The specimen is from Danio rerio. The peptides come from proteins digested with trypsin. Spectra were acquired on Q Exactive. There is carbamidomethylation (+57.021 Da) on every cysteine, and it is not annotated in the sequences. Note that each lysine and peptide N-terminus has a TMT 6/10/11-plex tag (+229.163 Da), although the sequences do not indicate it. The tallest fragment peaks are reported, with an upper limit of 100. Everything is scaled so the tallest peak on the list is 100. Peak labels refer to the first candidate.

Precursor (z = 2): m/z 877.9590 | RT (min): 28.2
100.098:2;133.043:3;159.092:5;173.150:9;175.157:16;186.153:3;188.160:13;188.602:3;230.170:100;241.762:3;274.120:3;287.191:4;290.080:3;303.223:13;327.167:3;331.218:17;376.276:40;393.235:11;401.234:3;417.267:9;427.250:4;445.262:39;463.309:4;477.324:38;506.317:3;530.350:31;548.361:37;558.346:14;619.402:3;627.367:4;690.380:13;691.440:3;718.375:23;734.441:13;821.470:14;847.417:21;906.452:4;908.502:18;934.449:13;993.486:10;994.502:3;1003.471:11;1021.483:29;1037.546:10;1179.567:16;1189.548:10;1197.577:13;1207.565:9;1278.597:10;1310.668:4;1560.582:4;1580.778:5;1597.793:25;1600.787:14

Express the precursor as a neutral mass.
Taking the proton mass 1.00728 off the m/z and then multiplying by 2 gives 1753.903 Da.

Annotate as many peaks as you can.
230.170: whole tag | 376.276: y1+ | 445.262: b2+ | 477.324: y2+ | 548.361: y3+ | 530.350: a3+ | 1021.483: b7+ | 718.375: b4+ | 847.417: b5+ | 908.502: y6+ | 331.218: b1+ | 1179.567: y8-H2O+ | 558.346: b3+ | 821.470: y5+ | 303.223: a1+ | 690.380: a4+ | 934.449: b6+ | 1197.577: y8+ | 734.441: y4+ | 1003.471: b7-H2O+ | 993.486: a7+ | 1189.548: b8-H2O+ | 1037.546: y7+ | 1278.597: b9+ | 417.267: a2+ | 1207.565: b8+ | 159.092: imm. W | 427.250: b2-H2O+ | 1310.668: y9+ | 906.452: a6+ | 274.120: int. LC | 133.043: imm. C(cam) | 290.080: int. CE

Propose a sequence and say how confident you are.
TNLCESSWATK
How sure: 99%
Close rivals: none